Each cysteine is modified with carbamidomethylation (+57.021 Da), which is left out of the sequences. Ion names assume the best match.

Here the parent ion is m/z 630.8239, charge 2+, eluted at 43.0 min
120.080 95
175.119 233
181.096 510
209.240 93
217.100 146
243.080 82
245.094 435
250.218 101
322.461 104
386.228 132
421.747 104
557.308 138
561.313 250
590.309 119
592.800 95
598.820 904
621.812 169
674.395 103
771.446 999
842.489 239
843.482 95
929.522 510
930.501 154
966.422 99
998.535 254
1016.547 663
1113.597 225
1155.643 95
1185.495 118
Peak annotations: 175.119 = y1, 181.096 = b2-CH4SO, 217.100 = a2, 245.094 = b2, 386.228 = y6++, 421.747 = y7++, 557.308 = y10++, 561.313 = y4, 598.820 = precursor-CH4SO++, 621.812 = precursor-H2O++, 674.395 = y5, 771.446 = y6, 842.489 = y7, 929.522 = y8, 998.535 = y9-H2O, 1016.547 = y9, 1113.597 = y10
ID: M[Oxidation]PSSAPLSIWR
Confidence: high
Formula: C56H89N15O16S
Mass error: +0.0 ppm
Intensity explained: 83%
From protein: Protein PAT1 homolog 1 (patr-1, Q20374)
Protein positions: 786-796
Species: Caenorhabditis elegans
Precursor neutral mass: 1259.633 Da
Stretches of unproven order: S8-W10

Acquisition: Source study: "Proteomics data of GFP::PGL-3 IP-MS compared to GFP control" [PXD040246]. This one is from Caenorhabditis elegans. Experimental condition: material: embryos; treatment: heat stress (26 °C); extract: GFP-Trap immunoprecipitation. Digestion enzyme: trypsin. How were the spectra acquired? On Orbitrap Exploris 480, using HCD.